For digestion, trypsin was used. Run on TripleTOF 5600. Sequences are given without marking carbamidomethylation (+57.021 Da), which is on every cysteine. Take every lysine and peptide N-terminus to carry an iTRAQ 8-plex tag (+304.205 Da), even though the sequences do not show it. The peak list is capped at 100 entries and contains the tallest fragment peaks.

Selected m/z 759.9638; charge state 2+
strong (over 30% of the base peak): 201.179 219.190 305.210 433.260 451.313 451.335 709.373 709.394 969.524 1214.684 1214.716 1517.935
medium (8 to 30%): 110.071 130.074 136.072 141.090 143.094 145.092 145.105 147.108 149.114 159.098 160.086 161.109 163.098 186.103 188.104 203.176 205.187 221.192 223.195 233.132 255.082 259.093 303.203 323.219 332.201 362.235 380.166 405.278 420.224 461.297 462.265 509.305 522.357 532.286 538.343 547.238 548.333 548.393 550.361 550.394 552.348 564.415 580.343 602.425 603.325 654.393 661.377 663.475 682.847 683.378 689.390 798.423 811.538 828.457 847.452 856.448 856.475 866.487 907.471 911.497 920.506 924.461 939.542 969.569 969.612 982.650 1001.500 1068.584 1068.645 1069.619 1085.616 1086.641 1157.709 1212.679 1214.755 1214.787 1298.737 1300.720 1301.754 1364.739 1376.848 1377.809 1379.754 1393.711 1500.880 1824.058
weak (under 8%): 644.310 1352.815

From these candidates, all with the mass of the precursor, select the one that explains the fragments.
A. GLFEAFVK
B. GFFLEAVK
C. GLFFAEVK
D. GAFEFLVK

Choice D (GAFEFLVK). Ion matches (b and y): 6 for A, 7 for B, 6 for C and 11 for D.

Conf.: very strong, 99%
Marked peaks:
y1 451.313
y2 550.394
y3 663.475
y6 1086.641
y7 1157.709
b1 362.235
b3 580.343
b4 709.373
b5 856.448
b6 969.524
b7 1068.584
y5-H2O^2 461.297
y6-H2O 1068.645
y6-NH3 1069.619
a2 405.278
a3 552.348
a5 828.457
tag ion 305.210